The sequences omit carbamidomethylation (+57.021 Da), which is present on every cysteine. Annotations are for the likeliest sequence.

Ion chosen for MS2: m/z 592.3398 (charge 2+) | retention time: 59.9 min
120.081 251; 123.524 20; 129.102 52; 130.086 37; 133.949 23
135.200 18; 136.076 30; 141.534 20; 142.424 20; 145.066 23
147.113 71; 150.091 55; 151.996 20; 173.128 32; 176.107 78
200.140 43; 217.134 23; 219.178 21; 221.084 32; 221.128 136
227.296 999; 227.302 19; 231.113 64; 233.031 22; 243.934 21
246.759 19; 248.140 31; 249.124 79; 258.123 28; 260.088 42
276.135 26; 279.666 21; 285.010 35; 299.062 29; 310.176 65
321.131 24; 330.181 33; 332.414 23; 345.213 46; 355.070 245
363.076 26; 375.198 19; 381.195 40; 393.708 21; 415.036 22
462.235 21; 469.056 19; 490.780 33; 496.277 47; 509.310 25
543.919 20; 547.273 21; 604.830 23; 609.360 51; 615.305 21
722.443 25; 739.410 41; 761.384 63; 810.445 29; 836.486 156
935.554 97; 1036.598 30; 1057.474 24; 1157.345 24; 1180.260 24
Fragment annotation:
ion	m/z
F immonium	120.081
y1-H2O	129.102
y1-NH3	130.086
Y immonium	136.076
y1	147.113
a2	221.128
b2-H2O	231.113
b2	249.124
y2	310.176
b3-H2O	330.181
b4	462.235
y4	496.277
y5	609.360
y6	722.443
y7	836.486
y8	935.554
y9	1036.598
Match: FTVNIISVYK
Match confidence: very high, 99%
Monoisotopic mass: 1182.6649 Da
Precursor mass error: +0.2 ppm
Share of listed intensity explained: 33%
Cleavages seen: 8 of 9
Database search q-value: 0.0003
Protein match: Netrin-1 (NTN1, O95631)
Residues: 513-522
Observed mass: 1182.665 Da
Order taken from the database: S7-V8

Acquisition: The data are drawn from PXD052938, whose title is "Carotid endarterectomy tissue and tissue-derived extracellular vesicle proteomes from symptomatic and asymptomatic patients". Sampled organism(s): Homo sapiens. The peptides come from proteins digested with trypsin. The instrument in this experiment was Orbitrap Exploris 480; ions were fragmented by HCD.